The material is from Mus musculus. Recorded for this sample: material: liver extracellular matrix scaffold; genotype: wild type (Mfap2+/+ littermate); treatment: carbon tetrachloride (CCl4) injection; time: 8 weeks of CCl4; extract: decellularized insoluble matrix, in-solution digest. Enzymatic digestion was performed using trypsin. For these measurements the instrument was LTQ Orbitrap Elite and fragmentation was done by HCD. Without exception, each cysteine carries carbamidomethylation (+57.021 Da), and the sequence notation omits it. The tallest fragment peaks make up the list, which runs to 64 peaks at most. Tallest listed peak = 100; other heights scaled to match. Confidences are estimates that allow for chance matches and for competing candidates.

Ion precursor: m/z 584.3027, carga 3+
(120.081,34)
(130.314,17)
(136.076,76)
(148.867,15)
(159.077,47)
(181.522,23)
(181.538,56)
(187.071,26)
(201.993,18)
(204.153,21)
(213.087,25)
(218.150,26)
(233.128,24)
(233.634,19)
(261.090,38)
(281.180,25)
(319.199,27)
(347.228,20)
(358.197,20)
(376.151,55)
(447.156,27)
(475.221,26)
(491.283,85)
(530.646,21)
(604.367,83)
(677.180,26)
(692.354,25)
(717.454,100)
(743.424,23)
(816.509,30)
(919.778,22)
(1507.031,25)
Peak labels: 136.076 = Imm-Y, 159.077 = a2, 187.071 = b2, 213.087 = internal PD, 218.150 = y2, 261.090 = internal ME, 319.199 = y3, 376.151 = internal PDY, 447.156 = b4, 475.221 = internal PDYV, 491.283 = y5, 604.367 = y6, 717.454 = y7, 816.509 = y8
ID: DAMELPDYVLLTATAK, probability 0.99
PTMs: none
Molecular formula: C78H127N17O26S
Calculated monoisotopic mass: 1749.8859 Da
Intensity explained: 61%
Source protein: Liprin-beta-1 (Ppfibp1, Q8C8U0)
Taxon: Mus musculus
Measured neutral mass: 1749.886 Da
Residues whose order the peaks leave open: D1-A2, M3-E4, L5-Y8, T12-A13, A15-K16